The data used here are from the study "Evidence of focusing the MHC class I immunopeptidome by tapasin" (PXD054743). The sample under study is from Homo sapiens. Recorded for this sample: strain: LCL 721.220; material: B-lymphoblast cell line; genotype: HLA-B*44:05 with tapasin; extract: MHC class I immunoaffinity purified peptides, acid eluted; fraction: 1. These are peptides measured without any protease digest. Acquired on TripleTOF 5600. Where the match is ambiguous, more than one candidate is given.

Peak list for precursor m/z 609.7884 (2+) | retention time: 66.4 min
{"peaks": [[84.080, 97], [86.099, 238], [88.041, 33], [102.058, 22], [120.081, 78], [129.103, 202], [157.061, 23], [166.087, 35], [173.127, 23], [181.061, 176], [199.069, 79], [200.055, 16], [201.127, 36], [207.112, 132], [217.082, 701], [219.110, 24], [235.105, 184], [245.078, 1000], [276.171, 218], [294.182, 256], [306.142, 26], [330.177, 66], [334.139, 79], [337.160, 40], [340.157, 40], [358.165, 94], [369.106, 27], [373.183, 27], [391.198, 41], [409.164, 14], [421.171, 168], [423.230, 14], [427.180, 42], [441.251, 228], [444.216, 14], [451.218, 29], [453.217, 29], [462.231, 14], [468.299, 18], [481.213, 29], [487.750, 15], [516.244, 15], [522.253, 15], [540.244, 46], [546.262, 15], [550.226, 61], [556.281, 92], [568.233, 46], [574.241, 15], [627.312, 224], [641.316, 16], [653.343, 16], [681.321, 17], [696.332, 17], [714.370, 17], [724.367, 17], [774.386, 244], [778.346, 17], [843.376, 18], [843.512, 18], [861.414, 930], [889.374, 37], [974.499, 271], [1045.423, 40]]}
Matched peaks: 166.087 -> y1 +F | 294.182 -> y2 +K | 441.251 -> y3 +F | 556.281 -> y4 +D | 627.312 -> y5 +A | 774.386 -> y6 +F | 861.414 -> y7 +S | 974.499 -> y8 +I | 487.750 -> y8^2 | 245.078 -> b2 +DE | 358.165 -> b3 +I | 276.171 -> y2-18 | 340.157 -> b3-18 | 427.180 -> b4-18 | 88.041 -> a1 | 217.082 -> a2 | 334.139 -> FAD internal | 391.198 -> DFK internal | 421.171 -> SFAD internal | 481.213 -> FADF internal | 84.080 -> immonium K-17 | 86.099 -> immonium L/I | 120.081 -> immonium F
Rank 1: DEISFADFKF
Est. probability: 0.99
Molecular formula: C58H79N11O18; Cleavages seen: 8 of 9; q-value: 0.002; Organism: Homo sapiens; Observed mass: 1217.562 Da; Residues whose order the peaks leave open: D1-E2